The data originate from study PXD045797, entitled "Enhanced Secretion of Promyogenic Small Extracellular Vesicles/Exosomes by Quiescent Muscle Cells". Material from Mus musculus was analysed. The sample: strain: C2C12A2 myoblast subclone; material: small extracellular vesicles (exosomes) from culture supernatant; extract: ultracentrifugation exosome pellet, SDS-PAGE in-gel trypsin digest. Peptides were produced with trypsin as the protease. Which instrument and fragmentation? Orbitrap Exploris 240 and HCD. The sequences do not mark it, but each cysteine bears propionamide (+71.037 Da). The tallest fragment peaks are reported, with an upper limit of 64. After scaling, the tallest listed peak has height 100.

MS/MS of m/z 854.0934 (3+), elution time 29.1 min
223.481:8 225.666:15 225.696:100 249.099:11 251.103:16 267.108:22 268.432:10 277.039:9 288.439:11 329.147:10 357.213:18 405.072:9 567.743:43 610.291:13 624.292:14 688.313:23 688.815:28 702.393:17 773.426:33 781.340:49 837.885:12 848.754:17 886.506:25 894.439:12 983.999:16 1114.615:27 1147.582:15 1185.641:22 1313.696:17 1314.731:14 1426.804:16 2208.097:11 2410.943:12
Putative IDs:
1) HEEGLDTSHQLQADILAATQNLR [good]
Molecular formula: C107H174N34O39
Monoisotopic mass: 2559.2677 Da
Precursor mass error: -3.7 ppm
Explained intensity: 60%
Bonds covered: 9 of 22
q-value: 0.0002
Protein match: Transmembrane protein 119 (Tmem119, Q8R138)
Taxon: Mus musculus
Measured neutral mass: 2559.258 Da
Order not shown by the fragments: H1-E2, E3-Q10, A18-R23
Peak identities: 249.099 = b2-H2O, 267.108 = b2, 357.213 = internal LAAT, 567.743 = b10++, 624.292 = b11++, 688.313 = b12++, 688.815 = b12++ 13C, 702.393 = y6, 773.426 = y7, 781.340 = b14++, 837.885 = b15++, 886.506 = y8, 894.439 = b16++, 1114.615 = y10, 1147.582 = y21++, 1185.641 = y11, 1313.696 = y12, 1426.804 = y13